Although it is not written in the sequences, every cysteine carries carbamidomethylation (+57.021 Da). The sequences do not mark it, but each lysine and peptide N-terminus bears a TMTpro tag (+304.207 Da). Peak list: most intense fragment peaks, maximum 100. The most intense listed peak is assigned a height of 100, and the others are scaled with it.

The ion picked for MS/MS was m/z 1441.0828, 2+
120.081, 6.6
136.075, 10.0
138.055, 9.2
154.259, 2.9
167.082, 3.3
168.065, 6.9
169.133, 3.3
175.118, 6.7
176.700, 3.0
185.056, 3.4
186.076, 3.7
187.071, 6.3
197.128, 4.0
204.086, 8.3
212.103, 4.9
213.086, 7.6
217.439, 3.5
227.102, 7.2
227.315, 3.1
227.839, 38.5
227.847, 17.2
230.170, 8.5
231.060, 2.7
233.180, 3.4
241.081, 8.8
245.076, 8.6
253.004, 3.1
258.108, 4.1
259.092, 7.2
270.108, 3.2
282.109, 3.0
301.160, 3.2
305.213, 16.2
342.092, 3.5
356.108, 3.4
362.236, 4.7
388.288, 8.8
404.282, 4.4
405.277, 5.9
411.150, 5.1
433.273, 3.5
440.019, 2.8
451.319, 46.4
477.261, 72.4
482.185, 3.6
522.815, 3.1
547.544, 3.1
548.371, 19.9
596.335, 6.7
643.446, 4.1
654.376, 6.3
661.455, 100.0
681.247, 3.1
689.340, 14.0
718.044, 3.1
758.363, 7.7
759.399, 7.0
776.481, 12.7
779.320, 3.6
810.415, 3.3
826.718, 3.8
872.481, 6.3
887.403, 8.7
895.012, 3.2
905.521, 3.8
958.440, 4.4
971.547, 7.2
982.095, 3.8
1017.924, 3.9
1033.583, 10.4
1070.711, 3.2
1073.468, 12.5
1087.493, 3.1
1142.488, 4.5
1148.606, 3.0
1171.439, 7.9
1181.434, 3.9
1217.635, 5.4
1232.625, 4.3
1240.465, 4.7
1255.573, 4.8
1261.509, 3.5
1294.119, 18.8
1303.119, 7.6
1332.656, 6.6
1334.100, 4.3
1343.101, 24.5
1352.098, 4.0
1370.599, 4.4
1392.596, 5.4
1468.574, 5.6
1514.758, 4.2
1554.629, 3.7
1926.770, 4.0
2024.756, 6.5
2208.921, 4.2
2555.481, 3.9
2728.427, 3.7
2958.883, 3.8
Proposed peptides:
#1 GDPDS[+79.9663]EADS[+79.9663]IDS[+79.9663]DQEDPLK - 98%
Elemental formula: C97[13C]14H178N23[15N]4O55P3; Calculated mass: 2880.1526 Da; Error: -0.5 ppm; Intensity explained: 46%; Cleavages seen: 10 of 18; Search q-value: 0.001; Protein match: KAT8 regulatory NSL complex subunit 2 (KANSL2, Q9H9L4); Location: 164-182; Taxon: Homo sapiens; Measured neutral mass: 2880.151 Da; Order taken from the database: P3-D4, S5-D8, S9-S12, P17-L18
Annotation: {"451.319": "y1", "661.455": "y3", "776.481": "y4", "905.521": "y5", "1033.583": "y6", "1148.606": "y7", "362.236": "b1", "477.261": "b2", "689.340": "b4", "1171.439": "b8", "643.446": "y3-H2O", "1217.635": "y8-H3PO4", "1332.656": "y9-H3PO4", "758.363": "b5-H3PO4", "887.403": "b6-H3PO4", "958.440": "b7-H3PO4", "1073.468": "b8-H3PO4", "1240.465": "b9-H3PO4", "1468.574": "b11-H3PO4", "187.071": "internal-AD", "213.086": "internal-DP", "245.076": "internal-ED", "258.108": "internal-QE", "305.213": "cleaved tag"}

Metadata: The origin of the sample is Homo sapiens. Sample details: method: TMTpro 18-plex, Orbitrap HCD MS2. Digest: trypsin. Fragmentation: HCD.